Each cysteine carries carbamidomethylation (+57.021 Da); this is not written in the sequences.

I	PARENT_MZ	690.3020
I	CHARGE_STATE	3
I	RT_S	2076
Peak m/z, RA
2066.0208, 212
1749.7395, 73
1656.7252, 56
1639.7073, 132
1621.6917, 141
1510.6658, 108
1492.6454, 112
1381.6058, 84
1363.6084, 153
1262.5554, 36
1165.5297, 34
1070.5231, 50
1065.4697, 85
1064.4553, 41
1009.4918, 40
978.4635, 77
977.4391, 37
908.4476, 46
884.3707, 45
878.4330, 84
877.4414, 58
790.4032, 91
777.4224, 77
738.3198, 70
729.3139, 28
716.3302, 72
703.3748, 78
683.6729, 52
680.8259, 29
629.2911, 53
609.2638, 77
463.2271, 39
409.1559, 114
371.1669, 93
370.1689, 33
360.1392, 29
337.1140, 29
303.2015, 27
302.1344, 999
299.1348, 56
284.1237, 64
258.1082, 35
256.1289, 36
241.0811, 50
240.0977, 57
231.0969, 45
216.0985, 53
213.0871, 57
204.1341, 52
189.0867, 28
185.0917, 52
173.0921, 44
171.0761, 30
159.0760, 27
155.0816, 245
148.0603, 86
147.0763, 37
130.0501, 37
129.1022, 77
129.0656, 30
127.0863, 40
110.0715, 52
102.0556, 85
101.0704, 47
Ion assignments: 302.1344 is y3, 155.0816 is int PG, 1363.6084 is b12-H2O, 1621.6917 is b14-H2O, 1639.7073 is b14, 1492.6454 is b13-H2O, 1510.6658 is b13, 148.0603 is y1, 1065.4697 is b9, 102.0556 is immonium E, 1381.6058 is b12, 1749.7395 is b15-H2O, 284.1237 is y3-H2O, 213.0871 is b2, 240.0977 is int EQ-H2O, 216.0985 is int TN, 110.0715 is immonium H, 185.0917 is a2, 101.0704 is immonium Q, 231.0969 is int ET, 127.0863 is int PG-CO, 463.2271 is b4, 130.0501 is y1-H2O, 977.4391 is y17++, 1262.5554 is b11-H2O, 258.1082 is int EQ, 360.1392 is int EET
Sequence: DPIHKTDEETNTEEQPGE
Posterior probability: 99%
Calculated monoisotopic mass: 2067.8869 Da
Mass error: -1.3 ppm
Share of listed intensity explained: 58%
Bond coverage: 9 of 17
Residues the ladder does not order: I3-H4, K5-E9, T10-T12, P16-G17

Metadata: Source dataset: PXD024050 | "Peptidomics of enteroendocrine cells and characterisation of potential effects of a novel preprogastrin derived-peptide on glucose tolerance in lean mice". Organism: Mus musculus. The peptides were analyzed without enzymatic digestion. MS/MS acquired on Q Exactive.